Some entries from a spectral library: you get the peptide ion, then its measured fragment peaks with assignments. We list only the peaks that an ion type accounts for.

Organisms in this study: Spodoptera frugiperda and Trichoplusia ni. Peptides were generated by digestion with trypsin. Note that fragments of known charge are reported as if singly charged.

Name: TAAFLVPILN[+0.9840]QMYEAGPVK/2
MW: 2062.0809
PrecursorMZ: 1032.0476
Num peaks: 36
120.081 5 Imm-F
173.092 4 b2
183.149 4 internal PI-CO
191.117 1 internal AF-CO
211.143 4 internal PI
219.113 3 internal AF
226.118 2 b3-H2O
233.164 1 internal FL-CO
244.130 16 b3
254.150 2 internal GPV
261.160 5 internal FL
290.150 7 internal AAF
332.197 5 internal AFL
343.237 2 y3
363.205 9 a4
373.188 7 b4-H2O
391.197 13 b4
400.257 5 y4
403.234 3 internal AAFL
471.292 6 y5
476.288 6 a5
486.270 13 b5-H2O
504.282 13 b5
585.344 2 b6-H2O
600.339 5 y6
603.350 4 b6
763.402 7 y7
894.437 8 y8
1005.469 7 y9-NH3
1022.503 26 y9
1137.526 30 y10
1250.615 14 y11
1363.695 2 y12
1442.746 4 y13-H2O
1460.747 100 y13
1559.825 11 y14
Certainty: 99%

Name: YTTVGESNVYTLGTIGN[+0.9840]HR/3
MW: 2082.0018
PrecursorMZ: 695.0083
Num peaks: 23
136.076 79 Imm-Y
175.119 6 y1
202.084 5 internal SN
237.124 26 a2
247.108 23 b2-H2O
265.119 9 b2
312.178 70 y2
348.157 38 b3-H2O
447.228 6 b4-H2O
484.228 21 y4
597.312 9 y5
698.364 18 y6
738.352 6 y7-NH3
755.379 100 y7
801.385 7 y15-NH3 2+
859.425 7 y16 2+
868.462 55 y8
933.435 7 b9-H2O
969.514 75 y9
1114.544 6 y10-H2O
1132.577 80 y10
1231.657 7 y11
1618.773 18 y15
Certainty: 98%

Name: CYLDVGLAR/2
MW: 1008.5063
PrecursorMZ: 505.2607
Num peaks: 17
136.076 15 Imm-Y
158.091 2 y1-NH3
175.119 14 y1
201.122 2 internal LD-CO
229.120 7 internal LD
239.085 77 a2
246.153 2 y2
267.080 29 b2
359.242 2 y3
380.167 3 b3
416.262 47 y4
495.190 8 b4
515.329 64 y5
613.329 2 y6-NH3
630.358 100 y6
725.435 2 y7-H2O
743.441 81 y7
Certainty: 99%